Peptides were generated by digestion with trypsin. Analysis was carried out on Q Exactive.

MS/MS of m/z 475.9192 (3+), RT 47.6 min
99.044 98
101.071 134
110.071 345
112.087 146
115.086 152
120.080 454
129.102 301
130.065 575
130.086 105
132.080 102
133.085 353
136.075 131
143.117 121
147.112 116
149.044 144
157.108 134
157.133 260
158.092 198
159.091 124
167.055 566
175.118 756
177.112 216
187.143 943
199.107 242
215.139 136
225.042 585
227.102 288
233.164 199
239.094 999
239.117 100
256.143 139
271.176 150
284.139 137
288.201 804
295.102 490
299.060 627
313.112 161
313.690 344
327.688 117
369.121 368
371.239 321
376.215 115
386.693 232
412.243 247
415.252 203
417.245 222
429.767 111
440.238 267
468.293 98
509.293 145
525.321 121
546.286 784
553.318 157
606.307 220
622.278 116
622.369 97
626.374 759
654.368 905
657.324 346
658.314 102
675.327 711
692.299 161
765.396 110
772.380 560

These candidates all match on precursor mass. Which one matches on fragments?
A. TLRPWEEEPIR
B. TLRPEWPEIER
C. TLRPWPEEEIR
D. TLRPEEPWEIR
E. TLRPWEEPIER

Candidate C. The b and y ion matches total 10 for A, 7 for B, 14 for C, 7 for D and 10 for E.

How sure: near certain
Peak labels: a2+ at 187.143; b5+ at 654.368; y2+ at 288.201; y4+ at 546.286; a5+ at 626.374; y1+ at 175.118; y5+ at 675.327; y6+ at 772.380; y5-H2O+ at 657.324; b3+ at 371.239; internal PE at 227.102; internal RPW at 440.238; internal PE-CO at 199.107; y6++ at 386.693; y3+ at 417.245; y9++ at 606.307; y1-NH3+ at 158.092; internal LRPW at 553.318; y2-NH3+ at 271.176; immonium R-NH3 at 112.087; internal PW-CO at 256.143; internal PW at 284.139; b2+ at 215.139; y1-H2O+ at 157.108; immonium W at 159.091; b5++ at 327.688; b6++ at 376.215; b4+ at 468.293